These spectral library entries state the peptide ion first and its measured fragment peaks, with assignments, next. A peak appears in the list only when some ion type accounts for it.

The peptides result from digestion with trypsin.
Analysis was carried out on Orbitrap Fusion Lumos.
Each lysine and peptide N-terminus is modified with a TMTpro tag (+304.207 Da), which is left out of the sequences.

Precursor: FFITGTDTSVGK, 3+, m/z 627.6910
120.081	84	imm(F)
217.082	66	internal TD
305.215	122	cleaved tag
451.321	262	y1
452.283	148	b1
508.342	999	y2
599.351	486	b2
607.410	203	y3
684.443	72	a3
694.443	113	y4
712.436	437	b3
813.487	170	b4
870.511	93	b5
971.555	46	b6
1086.576	60	b7
Est. probability: 0.99

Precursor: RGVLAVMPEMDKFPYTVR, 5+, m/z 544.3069
120.081	91	imm(F)
175.119	99	y1
305.214	338	cleaved tag
318.179	278	y5++
375.236	114	y3
401.267	323	b5++
450.801	818	b6++
516.321	663	b7++
538.298	207	y4
607.864	118	y7++
635.350	999	y5
764.411	91	y6-H2O
782.419	317	y6
801.523	70	b5
872.596	30	a6
900.596	138	b6
1003.636	38	a7
1031.635	66	b7
Est. probability: 0.99